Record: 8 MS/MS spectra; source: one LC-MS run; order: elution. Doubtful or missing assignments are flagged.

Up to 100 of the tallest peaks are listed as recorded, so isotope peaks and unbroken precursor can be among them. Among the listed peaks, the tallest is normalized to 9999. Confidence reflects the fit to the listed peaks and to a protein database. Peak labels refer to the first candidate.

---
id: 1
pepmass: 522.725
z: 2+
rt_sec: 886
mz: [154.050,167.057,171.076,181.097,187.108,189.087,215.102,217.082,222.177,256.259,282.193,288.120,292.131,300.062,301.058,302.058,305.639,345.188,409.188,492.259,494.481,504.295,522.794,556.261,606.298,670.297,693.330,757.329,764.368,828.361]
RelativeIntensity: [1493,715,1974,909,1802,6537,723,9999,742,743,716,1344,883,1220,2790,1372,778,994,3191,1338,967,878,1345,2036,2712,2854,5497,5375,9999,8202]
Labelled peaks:
m/z 409.19: y3
m/z 556.26: y4
m/z 670.30: y5
m/z 757.33: y6
m/z 828.36: y7
m/z 217.08: b2
m/z 288.12: b3
m/z 345.19: y3-64
m/z 492.26: y4-64
m/z 606.30: y5-64
m/z 693.33: y6-64
m/z 764.37: y7-64
m/z 189.09: a2
Call: SEASNFSM(ox)R
Estimated probability: 0.99
Calculated monoisotopic mass: 1043.4342 Da
Matched intensity: 75%
Specificity: one end was not made by the enzyme

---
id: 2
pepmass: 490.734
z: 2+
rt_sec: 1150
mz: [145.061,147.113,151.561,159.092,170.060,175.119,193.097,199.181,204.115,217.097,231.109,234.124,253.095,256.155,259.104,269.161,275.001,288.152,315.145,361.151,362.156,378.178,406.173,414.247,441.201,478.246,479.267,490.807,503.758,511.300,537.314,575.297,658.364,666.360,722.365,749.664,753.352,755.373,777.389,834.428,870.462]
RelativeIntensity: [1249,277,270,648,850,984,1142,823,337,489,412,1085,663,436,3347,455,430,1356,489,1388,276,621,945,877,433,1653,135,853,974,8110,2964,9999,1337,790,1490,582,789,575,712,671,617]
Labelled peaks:
m/z 175.12: y1
m/z 478.25: y4
m/z 575.30: y5
m/z 288.15: y5^2
m/z 722.37: y6
m/z 145.06: b2
m/z 259.10: b3
m/z 406.17: b4
m/z 414.25: y4-64
m/z 511.30: y5-64
m/z 256.16: y5-64^2
m/z 658.36: y6-64
m/z 231.11: a3
m/z 378.18: a4
Call: SGNFPVM(ox)GR
Estimated probability: 0.99
Calculated monoisotopic mass: 979.4546 Da
Matched intensity: 62%
Specificity: one end was not made by the enzyme

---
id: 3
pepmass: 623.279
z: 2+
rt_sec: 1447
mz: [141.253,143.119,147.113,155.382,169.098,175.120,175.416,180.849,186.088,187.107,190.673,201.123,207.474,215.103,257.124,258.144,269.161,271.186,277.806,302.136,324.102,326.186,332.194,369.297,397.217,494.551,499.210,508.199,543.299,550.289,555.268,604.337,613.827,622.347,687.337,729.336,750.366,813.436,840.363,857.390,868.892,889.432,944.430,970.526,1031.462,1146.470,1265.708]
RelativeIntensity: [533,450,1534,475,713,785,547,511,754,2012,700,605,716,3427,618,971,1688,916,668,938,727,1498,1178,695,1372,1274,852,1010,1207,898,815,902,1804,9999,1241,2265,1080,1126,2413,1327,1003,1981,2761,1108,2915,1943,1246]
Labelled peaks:
m/z 269.16: y2
m/z 326.19: y3
m/z 397.22: y4
m/z 729.34: y6
m/z 857.39: y7
m/z 944.43: y8
m/z 1031.46: y9
m/z 1146.47: y10
m/z 215.10: b2
m/z 302.14: b3
m/z 840.36: y7-17
m/z 499.21: b5-18
m/z 187.11: a2
Call: VDSSQNW(diox)AGHI
Estimated probability: 0.90
Calculated monoisotopic mass: 1244.5422 Da
Matched intensity: 38%

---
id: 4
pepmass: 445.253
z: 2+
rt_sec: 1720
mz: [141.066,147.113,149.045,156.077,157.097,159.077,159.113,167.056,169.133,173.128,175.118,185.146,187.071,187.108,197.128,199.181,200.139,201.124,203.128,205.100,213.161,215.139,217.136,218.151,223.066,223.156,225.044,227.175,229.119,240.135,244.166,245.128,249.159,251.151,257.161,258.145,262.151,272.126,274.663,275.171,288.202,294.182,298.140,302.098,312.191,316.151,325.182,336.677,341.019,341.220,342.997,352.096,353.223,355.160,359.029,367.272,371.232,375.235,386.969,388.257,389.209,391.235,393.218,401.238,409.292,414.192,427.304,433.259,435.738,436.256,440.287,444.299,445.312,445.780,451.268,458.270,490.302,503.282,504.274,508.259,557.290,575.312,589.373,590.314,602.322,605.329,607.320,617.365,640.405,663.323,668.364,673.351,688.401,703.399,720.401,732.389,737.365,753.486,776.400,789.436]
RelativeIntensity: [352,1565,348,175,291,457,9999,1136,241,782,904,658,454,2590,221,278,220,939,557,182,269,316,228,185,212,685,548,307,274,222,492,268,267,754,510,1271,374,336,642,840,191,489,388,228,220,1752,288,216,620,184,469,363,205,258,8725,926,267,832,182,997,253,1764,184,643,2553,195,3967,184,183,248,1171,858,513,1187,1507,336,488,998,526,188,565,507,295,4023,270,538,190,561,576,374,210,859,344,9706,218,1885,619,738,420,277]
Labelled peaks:
m/z 147.11: y1
m/z 275.17: y2
m/z 388.26: y3
m/z 503.28: y4
m/z 590.31: y5
m/z 703.40: y6
m/z 187.11: b2
m/z 257.16: y2-18
m/z 258.15: y2-17
m/z 371.23: y3-17
m/z 159.11: a2
m/z 298.14: internal LSD-18
m/z 316.15: internal LSD
Call: SVLSDLQK
Estimated probability: 0.99
Calculated monoisotopic mass: 888.4916 Da
Matched intensity: 39%
Specificity: one end was not made by the enzyme

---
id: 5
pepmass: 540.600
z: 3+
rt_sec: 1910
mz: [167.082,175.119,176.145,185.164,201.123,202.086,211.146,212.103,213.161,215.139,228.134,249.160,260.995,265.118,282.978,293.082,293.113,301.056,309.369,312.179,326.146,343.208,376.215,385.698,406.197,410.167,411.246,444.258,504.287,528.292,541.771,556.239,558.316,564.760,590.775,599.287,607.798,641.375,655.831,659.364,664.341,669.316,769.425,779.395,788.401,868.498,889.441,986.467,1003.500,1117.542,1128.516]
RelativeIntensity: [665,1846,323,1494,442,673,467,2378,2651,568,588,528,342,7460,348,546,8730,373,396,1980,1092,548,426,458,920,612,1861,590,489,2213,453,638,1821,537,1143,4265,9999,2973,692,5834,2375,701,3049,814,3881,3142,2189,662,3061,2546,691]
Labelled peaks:
m/z 175.12: y1
m/z 312.18: y2
m/z 411.25: y3
m/z 558.32: y4
m/z 659.36: y5
m/z 788.40: y6
m/z 889.44: y7
m/z 1003.50: y8
m/z 1117.54: y9
m/z 607.80: y10^2
m/z 664.34: y11^2
m/z 293.11: b2
m/z 406.20: b3
m/z 385.70: y6-18^2
m/z 986.47: y8-17
m/z 655.83: y11-17^2
m/z 599.29: b5-18
m/z 265.12: a2
m/z 211.15: internal LP
m/z 212.10: internal PN
m/z 326.15: internal PNN
m/z 556.24: internal PNNTE
Call: YELPNNTETFVHR
Estimated probability: 0.99
Calculated monoisotopic mass: 1618.7740 Da
Matched intensity: 70%
Specificity: one end was not made by the enzyme

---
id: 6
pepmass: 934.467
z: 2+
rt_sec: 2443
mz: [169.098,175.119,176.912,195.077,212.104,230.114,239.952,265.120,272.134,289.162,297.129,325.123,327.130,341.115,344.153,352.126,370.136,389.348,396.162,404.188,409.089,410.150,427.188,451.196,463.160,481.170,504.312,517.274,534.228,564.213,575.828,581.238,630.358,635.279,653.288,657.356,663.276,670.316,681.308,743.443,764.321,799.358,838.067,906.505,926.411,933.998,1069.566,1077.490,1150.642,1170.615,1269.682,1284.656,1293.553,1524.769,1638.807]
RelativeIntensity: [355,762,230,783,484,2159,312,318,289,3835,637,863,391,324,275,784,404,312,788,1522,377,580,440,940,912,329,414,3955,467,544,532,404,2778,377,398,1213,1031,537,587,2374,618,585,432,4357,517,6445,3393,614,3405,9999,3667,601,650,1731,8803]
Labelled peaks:
m/z 175.12: y1
m/z 289.16: y2
m/z 404.19: y3
m/z 517.27: y4
m/z 630.36: y5
m/z 743.44: y6
m/z 906.51: y7
m/z 1069.57: y8
m/z 1170.62: y9
m/z 1269.68: y10
m/z 1524.77: y13
m/z 1638.81: y14
m/z 230.11: b2
m/z 344.15: b3
m/z 799.36: b8
m/z 272.13: y2-17
m/z 212.10: b2-18
m/z 327.13: b3-17
m/z 481.17: b5-17
m/z 581.24: b6-18
m/z 265.12: internal TY
m/z 370.14: internal ND(-h2o)GT
Call: TQND(-h2o)GTVTYYLILDNR
Estimated probability: 0.80
Competing matches: TQNDGT(-h2o)VTYYLILDNR [0.05]
Too few site-determining ions to place the modification firmly.

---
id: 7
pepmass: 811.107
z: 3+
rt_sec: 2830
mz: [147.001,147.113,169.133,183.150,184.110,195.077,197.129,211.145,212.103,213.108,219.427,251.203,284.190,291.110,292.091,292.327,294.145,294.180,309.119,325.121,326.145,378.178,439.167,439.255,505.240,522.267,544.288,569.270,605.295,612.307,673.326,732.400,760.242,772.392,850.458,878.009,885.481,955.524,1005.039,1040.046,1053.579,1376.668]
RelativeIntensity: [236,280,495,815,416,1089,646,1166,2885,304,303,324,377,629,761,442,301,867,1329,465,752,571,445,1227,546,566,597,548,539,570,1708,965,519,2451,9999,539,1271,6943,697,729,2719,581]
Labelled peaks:
m/z 147.11: y1
m/z 544.29: y5
m/z 673.33: y6
m/z 772.39: y7
m/z 885.48: y8
m/z 1376.67: y12
m/z 850.46: y15^2
m/z 955.52: y17^2
m/z 1005.04: y18^2
m/z 1053.58: y19^2
m/z 212.10: b2
m/z 326.15: b3
m/z 522.27: b5
m/z 732.40: b7
m/z 195.08: b2-17
m/z 309.12: b3-17
m/z 505.24: b5-17
m/z 184.11: a2
m/z 169.13: internal PV-28
m/z 183.15: internal PI-28
m/z 197.13: internal PV
m/z 211.15: internal PI
m/z 294.18: internal PVP
m/z 439.26: internal PLID
m/z 213.11: b2 13C
Call: NPNPVPIPLIDVNYLVESD(-h2o)GRK
Estimated probability: 0.60
Competing matches: NPNPVPIPLIDVNYLVES(-h2o)DGRK [0.25]
Too few site-determining ions to place the modification firmly.

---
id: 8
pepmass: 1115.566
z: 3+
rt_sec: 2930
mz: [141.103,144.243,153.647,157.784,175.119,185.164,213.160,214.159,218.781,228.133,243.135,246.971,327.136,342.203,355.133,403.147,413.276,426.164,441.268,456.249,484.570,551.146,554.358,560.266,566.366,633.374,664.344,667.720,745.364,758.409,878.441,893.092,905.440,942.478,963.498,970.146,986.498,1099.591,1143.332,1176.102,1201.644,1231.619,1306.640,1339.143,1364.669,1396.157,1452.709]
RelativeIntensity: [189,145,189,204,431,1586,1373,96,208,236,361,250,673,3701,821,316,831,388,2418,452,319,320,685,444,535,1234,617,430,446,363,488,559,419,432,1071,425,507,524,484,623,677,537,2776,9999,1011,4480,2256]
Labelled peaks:
m/z 175.12: y1
m/z 633.37: y5
m/z 1339.14: y21^2
m/z 1396.16: y22^2
m/z 1452.71: y23^2
m/z 213.16: b2
m/z 342.20: b3
m/z 441.27: b4
m/z 554.36: b5
m/z 986.50: y15-17^2
m/z 185.16: a2
m/z 413.28: a4
m/z 228.13: internal IN
m/z 243.14: internal IE
m/z 456.25: internal EVIN
Call: VIEVINPDDDFVW(diox)IHDYHLM(ox)VLPTFLR
Estimated probability: 0.30

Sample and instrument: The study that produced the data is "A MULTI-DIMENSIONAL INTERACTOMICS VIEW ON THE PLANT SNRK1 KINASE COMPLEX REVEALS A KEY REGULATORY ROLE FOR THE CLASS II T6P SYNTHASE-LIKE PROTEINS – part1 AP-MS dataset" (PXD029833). Derived from Arabidopsis thaliana. GSrhino tag affinity purification on IgG magnetic beads from total protein extracts (some with DSP cross-linking or digitonin, or TAP), on-bead or in-solution Trypsin/Lys-C digestion, label-free LC-MS/MS on LTQ Orbitrap Velos or Q Exactive. Proteins were proteolysed with trypsin.